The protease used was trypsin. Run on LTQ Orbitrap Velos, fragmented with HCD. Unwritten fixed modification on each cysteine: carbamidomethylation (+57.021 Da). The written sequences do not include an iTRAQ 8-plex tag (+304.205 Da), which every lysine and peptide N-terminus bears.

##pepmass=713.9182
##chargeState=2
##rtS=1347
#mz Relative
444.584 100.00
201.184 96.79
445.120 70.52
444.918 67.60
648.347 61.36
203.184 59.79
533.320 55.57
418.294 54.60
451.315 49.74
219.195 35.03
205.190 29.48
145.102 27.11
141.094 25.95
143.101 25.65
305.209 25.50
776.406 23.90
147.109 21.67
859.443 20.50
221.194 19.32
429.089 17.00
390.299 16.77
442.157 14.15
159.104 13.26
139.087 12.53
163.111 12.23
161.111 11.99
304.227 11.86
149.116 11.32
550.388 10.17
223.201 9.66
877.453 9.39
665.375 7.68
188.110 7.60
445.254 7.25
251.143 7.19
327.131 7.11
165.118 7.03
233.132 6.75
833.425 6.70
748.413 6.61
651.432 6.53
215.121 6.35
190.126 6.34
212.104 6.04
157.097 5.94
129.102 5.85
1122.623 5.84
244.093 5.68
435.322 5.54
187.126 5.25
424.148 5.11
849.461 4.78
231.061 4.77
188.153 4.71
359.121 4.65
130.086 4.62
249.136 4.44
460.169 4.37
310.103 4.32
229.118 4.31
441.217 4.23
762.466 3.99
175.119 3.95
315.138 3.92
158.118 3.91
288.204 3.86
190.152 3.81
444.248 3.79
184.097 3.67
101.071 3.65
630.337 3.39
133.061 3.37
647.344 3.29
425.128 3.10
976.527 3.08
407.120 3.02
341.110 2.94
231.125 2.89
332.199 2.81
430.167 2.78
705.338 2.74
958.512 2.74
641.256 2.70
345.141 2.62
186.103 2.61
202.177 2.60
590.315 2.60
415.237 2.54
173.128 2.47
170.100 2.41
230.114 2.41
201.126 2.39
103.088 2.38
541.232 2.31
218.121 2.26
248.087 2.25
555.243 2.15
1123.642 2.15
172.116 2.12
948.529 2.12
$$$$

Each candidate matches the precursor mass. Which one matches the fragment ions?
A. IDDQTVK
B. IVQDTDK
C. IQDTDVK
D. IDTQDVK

Chosen: A (IDDQTVK). Per candidate, the matched b and y ions number 9 for A, 3 for B, 5 for C and 6 for D.

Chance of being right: 99%
Annotation:
101.071 Imm-Q
305.209 intact tag
327.131 internal DQT-H2O
345.141 internal DQT
359.121 internal DDQ
390.299 a1+
418.294 b1+
451.315 y1+
460.169 internal DDQT
533.320 b2+
550.388 y2+
630.337 b3-H2O+
648.347 b3+
651.432 y3+
748.413 a4+
762.466 y4-NH3+
776.406 b4+
849.461 a5+
859.443 b5-H2O+
877.453 b5+
948.529 a6+
958.512 b6-H2O+
976.527 b6+